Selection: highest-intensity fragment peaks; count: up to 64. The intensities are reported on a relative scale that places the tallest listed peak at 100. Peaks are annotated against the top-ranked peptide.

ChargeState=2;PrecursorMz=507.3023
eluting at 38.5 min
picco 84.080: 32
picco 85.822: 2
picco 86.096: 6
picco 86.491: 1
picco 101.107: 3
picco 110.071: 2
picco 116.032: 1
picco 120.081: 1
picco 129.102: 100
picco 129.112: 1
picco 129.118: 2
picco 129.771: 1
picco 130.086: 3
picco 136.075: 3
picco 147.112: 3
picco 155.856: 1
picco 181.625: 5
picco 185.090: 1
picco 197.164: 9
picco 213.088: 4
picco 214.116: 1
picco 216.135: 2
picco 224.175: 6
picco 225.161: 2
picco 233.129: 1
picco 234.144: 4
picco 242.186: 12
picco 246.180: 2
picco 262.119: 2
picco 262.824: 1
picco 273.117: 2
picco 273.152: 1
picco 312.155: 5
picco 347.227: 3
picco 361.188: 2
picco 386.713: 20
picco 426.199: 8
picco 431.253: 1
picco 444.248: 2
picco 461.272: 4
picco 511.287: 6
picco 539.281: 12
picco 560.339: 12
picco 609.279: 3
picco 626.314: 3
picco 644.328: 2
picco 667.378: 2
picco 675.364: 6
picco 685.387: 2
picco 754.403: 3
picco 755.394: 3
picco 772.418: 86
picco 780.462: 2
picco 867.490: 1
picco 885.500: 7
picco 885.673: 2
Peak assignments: {"imm. K-NH3": 84.080, "imm. L/I": 86.096, "a(1)": 101.107, "y(1)-H2O": 129.102, "y(1)-NH3": 130.086, "y(1)": 147.112, "PD-CO internal": 185.090, "PD internal": 213.088, "VN internal": 214.116, "y(2)-H2O": 216.135, "b(2)-H2O": 224.175, "b(2)-NH3": 225.161, "y(2)": 234.144, "b(2)": 242.186, "PDV internal": 312.155, "y(3)": 347.227, "y(7)++": 386.713, "PDVN internal": 426.199, "y(4)-NH3": 444.248, "y(4)": 461.272, "PDVNL internal": 539.281, "y(5)": 560.339, "PDVNLS internal": 626.314, "b(6)": 667.378, "y(6)": 675.364, "y(7)-H2O": 754.403, "y(7)-NH3": 755.394, "y(7)": 772.418, "b(7)": 780.462, "b(8)": 867.490, "y(8)": 885.500}
Top candidate: KLPDVNLSK, probability 99%
PTMs: none | Monoisotopic mass: 1012.5917 Da | Precursor mass error: -1.6 ppm | Share of listed intensity explained: 86% | Bond coverage: 8 of 8 | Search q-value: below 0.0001

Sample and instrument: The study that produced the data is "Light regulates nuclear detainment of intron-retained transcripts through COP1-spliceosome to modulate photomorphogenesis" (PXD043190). Taxon: Arabidopsis thaliana. Sample conditions: genotype: DCS2 overexpression (YFP tag); treatment: immunoprecipitation bait DCS2 (YFP tag). The peptides come from proteins digested with trypsin. Instrument: Orbitrap Fusion; fragmentation: HCD.